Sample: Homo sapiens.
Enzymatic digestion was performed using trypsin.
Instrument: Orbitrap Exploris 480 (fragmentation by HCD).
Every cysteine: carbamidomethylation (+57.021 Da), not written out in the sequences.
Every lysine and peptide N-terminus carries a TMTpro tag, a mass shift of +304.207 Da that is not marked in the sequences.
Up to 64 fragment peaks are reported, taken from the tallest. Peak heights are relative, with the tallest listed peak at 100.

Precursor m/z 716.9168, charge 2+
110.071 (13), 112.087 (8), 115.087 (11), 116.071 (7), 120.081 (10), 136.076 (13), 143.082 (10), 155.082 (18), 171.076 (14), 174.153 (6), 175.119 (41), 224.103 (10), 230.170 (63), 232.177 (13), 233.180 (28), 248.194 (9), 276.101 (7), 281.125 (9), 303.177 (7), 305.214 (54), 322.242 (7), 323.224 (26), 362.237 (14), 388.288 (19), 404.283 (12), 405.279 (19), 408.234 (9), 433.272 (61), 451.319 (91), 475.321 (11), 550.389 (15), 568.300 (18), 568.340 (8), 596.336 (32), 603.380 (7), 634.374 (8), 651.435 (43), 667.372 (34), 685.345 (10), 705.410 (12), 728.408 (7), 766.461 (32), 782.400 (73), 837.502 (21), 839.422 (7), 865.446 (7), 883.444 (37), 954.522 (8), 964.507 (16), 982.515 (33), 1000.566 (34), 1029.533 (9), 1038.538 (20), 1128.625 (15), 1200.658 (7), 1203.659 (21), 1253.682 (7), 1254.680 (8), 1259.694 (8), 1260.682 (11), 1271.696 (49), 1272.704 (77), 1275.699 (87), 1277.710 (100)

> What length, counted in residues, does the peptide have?
The peptide is 7 residues long.

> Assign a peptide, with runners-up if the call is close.
QYADTVK [high]

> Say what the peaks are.
136.076 = immonium Y, 305.214 = tag ion, 405.279 = a1+, 433.272 = b1+, 451.319 = y1+, 550.389 = y2+, 568.340 = a2+, 596.336 = b2+, 651.435 = y3+, 667.372 = b3+, 766.461 = y4+, 782.400 = b4+, 837.502 = y5+, 883.444 = b5+, 954.522 = a6+, 964.507 = b6-H2O+, 982.515 = b6+, 1000.566 = y6+